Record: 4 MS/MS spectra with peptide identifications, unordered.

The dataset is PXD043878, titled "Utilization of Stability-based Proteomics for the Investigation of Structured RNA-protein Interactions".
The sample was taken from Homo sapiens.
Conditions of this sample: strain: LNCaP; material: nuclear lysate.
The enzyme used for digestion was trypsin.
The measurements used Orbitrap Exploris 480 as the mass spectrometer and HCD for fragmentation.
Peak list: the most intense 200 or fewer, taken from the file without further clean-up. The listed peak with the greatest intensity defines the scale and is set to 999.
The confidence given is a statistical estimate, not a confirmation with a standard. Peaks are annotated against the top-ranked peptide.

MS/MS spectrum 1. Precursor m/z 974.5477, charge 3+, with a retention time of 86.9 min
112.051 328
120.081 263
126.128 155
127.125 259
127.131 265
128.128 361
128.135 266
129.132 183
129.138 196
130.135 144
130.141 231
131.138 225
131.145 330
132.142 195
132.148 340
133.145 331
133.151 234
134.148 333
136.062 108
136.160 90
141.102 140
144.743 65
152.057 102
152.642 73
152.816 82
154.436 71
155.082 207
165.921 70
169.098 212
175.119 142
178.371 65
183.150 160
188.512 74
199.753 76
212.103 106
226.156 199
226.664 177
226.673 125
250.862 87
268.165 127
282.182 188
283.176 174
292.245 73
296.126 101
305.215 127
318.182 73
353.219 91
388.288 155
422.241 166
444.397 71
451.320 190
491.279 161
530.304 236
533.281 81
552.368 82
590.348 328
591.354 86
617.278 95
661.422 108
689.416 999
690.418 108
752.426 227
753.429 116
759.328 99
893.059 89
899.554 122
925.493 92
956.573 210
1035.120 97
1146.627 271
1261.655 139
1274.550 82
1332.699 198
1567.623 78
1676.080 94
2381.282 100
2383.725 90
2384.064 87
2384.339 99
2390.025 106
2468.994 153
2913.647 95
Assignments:
* 175.119 = y1
* 530.304 = y5
* 1146.627 = y11
* 1261.655 = y12
* 1332.699 = y13
* 491.279 = b2
* 590.348 = b3
* 689.416 = b4
* 899.554 = b6
* 956.573 = b7
* 661.422 = a4
* 212.103 = GPG internal
* 268.165 = PLG internal
* 282.182 = PAL internal
* 318.182 = GFL internal
* 422.241 = PLGPG internal
* 120.081 = imm F
* 305.215 = cleaved tag
* 126.128 = reporter
* 127.125 = reporter
* 127.131 = reporter
* 128.128 = reporter
* 128.135 = reporter
* 129.132 = reporter
* 129.138 = reporter
* 130.135 = reporter
* 130.141 = reporter
* 131.138 = reporter
* 131.145 = reporter
* 132.142 = reporter
* 132.148 = reporter
* 133.145 = reporter
* 133.151 = reporter
* 134.148 = reporter
* 591.354 = b3 isotope
* 690.418 = b4 isotope
Peptide matches: {"[+304.2071]-GEVVPLGPGVPALVAN[+0.9840]GFLALDVAANR": 0.90}
Matched intensity: 61%
Source protein: Uncharacterized protein KIAA2013 (KIAA2013, Q8IYS2)

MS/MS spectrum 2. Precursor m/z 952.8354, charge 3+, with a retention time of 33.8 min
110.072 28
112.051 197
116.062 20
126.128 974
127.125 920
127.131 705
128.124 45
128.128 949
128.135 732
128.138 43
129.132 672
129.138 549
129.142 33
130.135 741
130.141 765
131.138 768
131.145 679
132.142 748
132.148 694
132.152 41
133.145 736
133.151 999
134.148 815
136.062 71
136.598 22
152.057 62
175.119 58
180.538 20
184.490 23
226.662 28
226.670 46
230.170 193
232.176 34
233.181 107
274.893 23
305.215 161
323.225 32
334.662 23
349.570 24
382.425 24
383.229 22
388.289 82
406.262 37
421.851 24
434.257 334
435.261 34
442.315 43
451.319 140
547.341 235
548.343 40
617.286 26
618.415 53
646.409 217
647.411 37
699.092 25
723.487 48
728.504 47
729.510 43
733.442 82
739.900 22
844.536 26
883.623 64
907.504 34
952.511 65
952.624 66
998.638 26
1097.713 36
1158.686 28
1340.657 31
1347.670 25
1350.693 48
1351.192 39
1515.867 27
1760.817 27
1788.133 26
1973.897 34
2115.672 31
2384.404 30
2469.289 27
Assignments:
* 451.319 = y1
* 883.623 = y2
* 442.315 = y2 2+
* 1097.713 = y4
* 434.257 = b1
* 547.341 = b2
* 646.409 = b3
* 733.442 = b4
* 907.504 = b6
* 1340.657 = b11
* 406.262 = a1
* 618.415 = a3
* 305.215 = cleaved tag
* 126.128 = reporter
* 127.125 = reporter
* 127.131 = reporter
* 128.124 = reporter
* 128.128 = reporter
* 128.135 = reporter
* 128.138 = reporter
* 129.132 = reporter
* 129.138 = reporter
* 129.142 = reporter
* 130.135 = reporter
* 130.141 = reporter
* 131.138 = reporter
* 131.145 = reporter
* 132.142 = reporter
* 132.148 = reporter
* 132.152 = reporter
* 133.145 = reporter
* 133.151 = reporter
* 134.148 = reporter
* 435.261 = b1 isotope
* 548.343 = b2 isotope
* 647.411 = b3 isotope
Peptide matches: {"[+304.2071]-ELVSSSSSGSDSDSEVDK[+304.2071]K[+304.2071] isolated at M+1": 0.99}
Matched intensity: 88%
Source protein: Activated RNA polymerase II transcriptional coactivator p15 (SUB1, P53999)

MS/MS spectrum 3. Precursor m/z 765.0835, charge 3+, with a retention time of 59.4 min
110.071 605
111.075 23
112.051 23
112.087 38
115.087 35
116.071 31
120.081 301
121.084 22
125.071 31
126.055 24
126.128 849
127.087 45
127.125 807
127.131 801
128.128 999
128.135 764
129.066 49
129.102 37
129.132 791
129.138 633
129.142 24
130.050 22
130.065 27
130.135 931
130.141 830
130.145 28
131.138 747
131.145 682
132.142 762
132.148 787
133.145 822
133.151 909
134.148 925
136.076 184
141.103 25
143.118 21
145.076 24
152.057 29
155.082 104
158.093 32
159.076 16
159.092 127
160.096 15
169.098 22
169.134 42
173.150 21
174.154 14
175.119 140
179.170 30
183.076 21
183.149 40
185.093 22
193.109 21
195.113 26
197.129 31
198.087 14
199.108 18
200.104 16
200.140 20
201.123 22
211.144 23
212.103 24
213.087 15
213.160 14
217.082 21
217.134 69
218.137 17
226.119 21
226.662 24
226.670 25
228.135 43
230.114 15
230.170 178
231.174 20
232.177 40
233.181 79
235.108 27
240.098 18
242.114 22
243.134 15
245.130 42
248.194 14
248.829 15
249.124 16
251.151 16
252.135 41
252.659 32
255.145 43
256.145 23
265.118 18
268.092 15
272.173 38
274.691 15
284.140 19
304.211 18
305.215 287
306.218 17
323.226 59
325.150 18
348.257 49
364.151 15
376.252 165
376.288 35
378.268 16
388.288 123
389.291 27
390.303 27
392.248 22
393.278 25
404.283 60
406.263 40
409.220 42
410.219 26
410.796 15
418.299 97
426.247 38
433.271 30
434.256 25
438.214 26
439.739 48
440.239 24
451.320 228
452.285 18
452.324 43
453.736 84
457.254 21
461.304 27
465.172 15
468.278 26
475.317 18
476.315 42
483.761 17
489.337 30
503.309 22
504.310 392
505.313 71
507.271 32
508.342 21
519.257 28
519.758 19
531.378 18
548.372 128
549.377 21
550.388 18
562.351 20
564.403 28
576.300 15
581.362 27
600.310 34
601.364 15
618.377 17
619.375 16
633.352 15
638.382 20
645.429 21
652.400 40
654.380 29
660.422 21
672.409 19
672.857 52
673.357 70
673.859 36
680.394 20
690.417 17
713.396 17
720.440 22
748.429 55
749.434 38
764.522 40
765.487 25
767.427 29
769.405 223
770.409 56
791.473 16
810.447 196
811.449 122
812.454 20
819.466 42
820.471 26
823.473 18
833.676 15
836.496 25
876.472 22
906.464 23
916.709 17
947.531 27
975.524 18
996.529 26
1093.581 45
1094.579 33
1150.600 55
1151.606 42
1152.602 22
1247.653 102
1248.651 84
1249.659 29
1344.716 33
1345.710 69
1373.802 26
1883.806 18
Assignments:
* 175.119 = y1
* 272.173 = y2
* 426.247 = y4
* 600.310 = y6
* 713.396 = y7
* 810.447 = y8
* 996.529 = y9
* 1093.581 = y10
* 1150.600 = y11
* 1247.653 = y12
* 1344.716 = y13
* 672.857 = y13 2+
* 376.252 = b1
* 504.310 = b2
* 601.364 = b3
* 748.429 = b4
* 819.466 = b5
* 947.531 = b6
* 158.093 = y1-NH3
* 255.145 = y2-NH3
* 409.220 = y4-NH3
* 348.257 = a1
* 476.315 = a2
* 720.440 = a4
* 791.473 = a5
* 242.114 = SPG internal
* 252.135 = PPG internal
* 438.214 = PGPW internal
* 112.087 = imm R-NH3
* 120.081 = imm F
* 159.092 = imm W
* 305.215 = cleaved tag
* 126.128 = reporter
* 127.125 = reporter
* 127.131 = reporter
* 128.128 = reporter
* 128.135 = reporter
* 129.132 = reporter
* 129.138 = reporter
* 129.142 = reporter
* 130.135 = reporter
* 130.141 = reporter
* 130.145 = reporter
* 131.138 = reporter
* 131.145 = reporter
* 132.142 = reporter
* 132.148 = reporter
* 133.145 = reporter
* 133.151 = reporter
* 134.148 = reporter
* 121.084 = imm F isotope
* 160.096 = imm W isotope
* 306.218 = cleaved tag isotope
* 505.313 = b2 isotope
* 673.357 = y13 2+ isotope
* 673.859 = y13 2+ 2nd isotope
* 749.434 = b4 isotope
* 811.449 = y8 isotope
* 812.454 = y8 2nd isotope
* 820.471 = b5 isotope
* 1094.579 = y10 isotope
* 1151.606 = y11 isotope
* 1152.602 = y11 2nd isotope
* 1248.651 = y12 isotope
* 1249.659 = y12 2nd isotope
* 1345.710 = y13 isotope
Peptide matches: {"[+304.2071]-AQPFAQPPGPWPLSSPGPR isolated at M+2": 0.99}
Matched intensity: 76%
Source protein: MAPK regulated corepressor interacting protein 2 (MCRIP2, Q9BUT9)

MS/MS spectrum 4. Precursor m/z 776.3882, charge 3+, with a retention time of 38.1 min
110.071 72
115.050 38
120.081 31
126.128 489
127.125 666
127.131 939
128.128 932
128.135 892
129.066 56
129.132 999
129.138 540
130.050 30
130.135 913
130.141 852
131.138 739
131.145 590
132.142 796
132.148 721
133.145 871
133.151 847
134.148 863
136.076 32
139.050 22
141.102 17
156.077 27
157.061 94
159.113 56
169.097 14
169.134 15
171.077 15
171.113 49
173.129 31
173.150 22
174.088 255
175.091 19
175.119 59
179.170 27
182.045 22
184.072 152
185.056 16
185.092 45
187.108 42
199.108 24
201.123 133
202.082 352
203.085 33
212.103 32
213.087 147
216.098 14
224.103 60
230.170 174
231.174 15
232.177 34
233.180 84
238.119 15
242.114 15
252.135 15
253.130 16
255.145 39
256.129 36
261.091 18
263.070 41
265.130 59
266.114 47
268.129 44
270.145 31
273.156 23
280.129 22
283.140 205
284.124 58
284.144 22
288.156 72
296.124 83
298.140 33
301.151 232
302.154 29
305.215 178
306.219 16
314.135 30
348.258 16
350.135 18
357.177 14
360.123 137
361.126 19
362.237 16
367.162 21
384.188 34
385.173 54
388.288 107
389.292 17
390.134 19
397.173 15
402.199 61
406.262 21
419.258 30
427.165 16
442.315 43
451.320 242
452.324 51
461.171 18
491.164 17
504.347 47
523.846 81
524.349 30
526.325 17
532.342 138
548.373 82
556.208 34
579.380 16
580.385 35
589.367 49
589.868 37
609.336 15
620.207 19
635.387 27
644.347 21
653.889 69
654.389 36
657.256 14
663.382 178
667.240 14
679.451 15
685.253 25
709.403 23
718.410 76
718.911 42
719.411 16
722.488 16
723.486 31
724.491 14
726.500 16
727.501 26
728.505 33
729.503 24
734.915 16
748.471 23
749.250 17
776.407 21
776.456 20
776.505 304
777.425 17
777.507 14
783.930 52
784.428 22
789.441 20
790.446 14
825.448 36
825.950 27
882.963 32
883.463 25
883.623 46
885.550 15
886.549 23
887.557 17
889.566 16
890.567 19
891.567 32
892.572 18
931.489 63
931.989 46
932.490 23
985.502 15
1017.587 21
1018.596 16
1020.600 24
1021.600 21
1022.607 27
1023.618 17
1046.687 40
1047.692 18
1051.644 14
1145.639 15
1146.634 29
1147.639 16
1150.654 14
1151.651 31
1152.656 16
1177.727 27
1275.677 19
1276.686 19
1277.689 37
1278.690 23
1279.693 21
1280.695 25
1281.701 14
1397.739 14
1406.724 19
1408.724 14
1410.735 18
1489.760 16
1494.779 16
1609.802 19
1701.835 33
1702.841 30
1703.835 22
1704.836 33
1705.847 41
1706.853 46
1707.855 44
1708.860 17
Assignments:
* 451.320 = y1
* 883.623 = y2
* 442.315 = y2 2+
* 1046.687 = y3
* 523.846 = y3 2+
* 1177.727 = y4
* 589.367 = y4 2+
* 653.889 = y5 2+
* 718.410 = y6 2+
* 783.930 = y7 2+
* 202.082 = b2
* 301.151 = b3
* 402.199 = b4
* 709.403 = y6-H2O 2+
* 184.072 = b2-H2O
* 185.056 = b2-NH3
* 283.140 = b3-H2O
* 284.124 = b3-NH3
* 384.188 = b4-H2O
* 385.173 = b4-NH3
* 174.088 = a2
* 273.156 = a3
* 270.145 = SVT-H2O internal
* 288.156 = SVT internal
* 296.124 = TPD-H2O internal
* 314.135 = TPD internal
* 360.123 = PDM[+15.9949] internal
* 390.134 = MEE internal
* 461.171 = TPDM[+15.9949] internal
* 491.164 = PDM[+15.9949]M internal
* 620.207 = PDM[+15.9949]ME internal
* 749.250 = PDM[+15.9949]MEE internal
* 136.076 = imm Y
* 305.215 = cleaved tag
* 126.128 = reporter
* 127.125 = reporter
* 127.131 = reporter
* 128.128 = reporter
* 128.135 = reporter
* 129.132 = reporter
* 129.138 = reporter
* 130.135 = reporter
* 130.141 = reporter
* 131.138 = reporter
* 131.145 = reporter
* 132.142 = reporter
* 132.148 = reporter
* 133.145 = reporter
* 133.151 = reporter
* 134.148 = reporter
* 175.091 = a2 isotope
* 203.085 = b2 isotope
* 284.144 = b3-H2O isotope
* 302.154 = b3 isotope
* 306.219 = cleaved tag isotope
* 361.126 = PDM[+15.9949] internal isotope
* 452.324 = y1 isotope
* 524.349 = y3 2+ isotope
* 589.868 = y4 2+ isotope
* 654.389 = y5 2+ isotope
* 718.911 = y6 2+ isotope
* 719.411 = y6 2+ 2nd isotope
* 784.428 = y7 2+ isotope
* 1047.692 = y3 isotope
Peptide matches: {"NSVTPDM[+15.9949]MEEMYK[+304.2071]K[+304.2071]": 0.95}
Matched intensity: 77%
Source protein: Large ribosomal subunit protein uL18 (RPL5, P46777)